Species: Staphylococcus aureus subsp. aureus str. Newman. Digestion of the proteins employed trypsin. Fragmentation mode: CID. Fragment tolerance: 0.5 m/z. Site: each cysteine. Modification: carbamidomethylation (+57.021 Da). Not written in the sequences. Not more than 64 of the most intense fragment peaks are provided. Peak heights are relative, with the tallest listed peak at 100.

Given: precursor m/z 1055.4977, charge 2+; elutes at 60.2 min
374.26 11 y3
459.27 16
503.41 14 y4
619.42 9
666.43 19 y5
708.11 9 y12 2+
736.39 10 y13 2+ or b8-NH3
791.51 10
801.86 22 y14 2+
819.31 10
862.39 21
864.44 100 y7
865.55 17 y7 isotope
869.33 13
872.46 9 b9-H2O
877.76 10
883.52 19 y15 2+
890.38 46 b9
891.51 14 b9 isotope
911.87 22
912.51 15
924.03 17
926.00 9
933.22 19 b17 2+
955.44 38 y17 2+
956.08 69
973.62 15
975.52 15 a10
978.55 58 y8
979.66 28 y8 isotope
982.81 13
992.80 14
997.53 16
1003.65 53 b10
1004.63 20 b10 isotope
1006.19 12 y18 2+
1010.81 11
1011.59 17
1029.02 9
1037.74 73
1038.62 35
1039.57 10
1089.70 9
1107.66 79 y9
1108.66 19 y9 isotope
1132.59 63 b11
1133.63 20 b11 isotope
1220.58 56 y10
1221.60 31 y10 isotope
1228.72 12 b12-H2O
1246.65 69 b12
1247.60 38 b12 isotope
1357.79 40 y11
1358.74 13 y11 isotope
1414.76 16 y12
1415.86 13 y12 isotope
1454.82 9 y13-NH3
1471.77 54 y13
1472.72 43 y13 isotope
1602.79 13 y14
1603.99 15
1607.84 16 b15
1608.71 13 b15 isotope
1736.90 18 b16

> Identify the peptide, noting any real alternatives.
VTSGYMGGHIENPTYEQVK
Confidence in the match: 99%

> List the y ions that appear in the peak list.
y3, y4, y5, y7, y8, y9, y10, y11, y12, y13, y14, y15, y17 and y18.